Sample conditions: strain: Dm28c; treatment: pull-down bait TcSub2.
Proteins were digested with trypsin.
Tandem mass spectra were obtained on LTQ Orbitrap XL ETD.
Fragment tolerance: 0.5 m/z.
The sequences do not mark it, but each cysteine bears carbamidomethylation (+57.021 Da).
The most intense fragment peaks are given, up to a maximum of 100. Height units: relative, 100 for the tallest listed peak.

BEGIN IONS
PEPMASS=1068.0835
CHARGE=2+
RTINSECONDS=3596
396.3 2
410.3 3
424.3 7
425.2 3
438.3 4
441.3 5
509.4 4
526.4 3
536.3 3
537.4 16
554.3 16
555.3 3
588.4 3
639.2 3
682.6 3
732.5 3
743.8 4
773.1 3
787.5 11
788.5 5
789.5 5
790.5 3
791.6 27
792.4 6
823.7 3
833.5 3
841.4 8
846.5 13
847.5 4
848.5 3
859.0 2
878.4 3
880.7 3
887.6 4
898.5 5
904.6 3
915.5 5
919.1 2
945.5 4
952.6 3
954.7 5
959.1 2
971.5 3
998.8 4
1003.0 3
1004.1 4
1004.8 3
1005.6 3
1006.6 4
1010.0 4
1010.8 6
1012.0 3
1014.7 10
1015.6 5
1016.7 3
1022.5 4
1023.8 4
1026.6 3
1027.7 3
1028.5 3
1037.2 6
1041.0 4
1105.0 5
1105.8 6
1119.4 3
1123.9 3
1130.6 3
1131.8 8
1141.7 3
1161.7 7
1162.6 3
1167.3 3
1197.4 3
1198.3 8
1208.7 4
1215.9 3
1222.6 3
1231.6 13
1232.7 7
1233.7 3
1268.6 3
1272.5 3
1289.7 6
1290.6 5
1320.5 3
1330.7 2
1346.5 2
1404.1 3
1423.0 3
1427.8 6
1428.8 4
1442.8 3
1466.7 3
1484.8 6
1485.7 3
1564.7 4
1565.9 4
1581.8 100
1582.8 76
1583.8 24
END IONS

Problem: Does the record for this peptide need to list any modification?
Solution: No.

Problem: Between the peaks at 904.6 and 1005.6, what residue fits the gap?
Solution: They sit 101.0 apart, and that matches threonine (T) (residue mass 101.0).

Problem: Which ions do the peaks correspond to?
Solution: b5-NH3 = 438.3; a6 = 526.4; b6-H2O = 536.3; b6-NH3 or y11^2 = 537.4; b6 = 554.3; b6 M+1 = 555.3; y6 = 732.5; b9-H2O = 787.5; y17^2 = 791.6; y18^2 = 841.4; y8 = 846.5; y8 M+1 = 847.5; b10-NH3 = 887.6; b10 = 904.6; y9 = 945.5; b11 = 1005.6; y12 = 1130.6; y13 = 1231.6; y13 M+1 = 1232.7; b15 = 1289.7; b15 M+1 = 1290.6; y14 = 1330.7; y15 = 1427.8; y15 M+1 = 1428.8; y16-H2O = 1466.7; y16 = 1484.8; y16 M+1 = 1485.7; y17 = 1581.8; y17 M+1 = 1582.8

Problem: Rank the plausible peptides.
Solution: AGVINVPGPVTGGAVGGPFNNLK - high, 99%

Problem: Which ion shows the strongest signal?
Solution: The signal at m/z 1581.8 corresponds to y17, namely the last 17 residues (PGPVTGGAVGGPFNNLK), charge 1+.

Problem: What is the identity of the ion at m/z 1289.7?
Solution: Ion: b15. m/z: 1289.7. Corresponds to the first 15 residues (AGVINVPGPVTGGAV), charge 1+.

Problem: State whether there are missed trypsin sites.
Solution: No missed cleavages.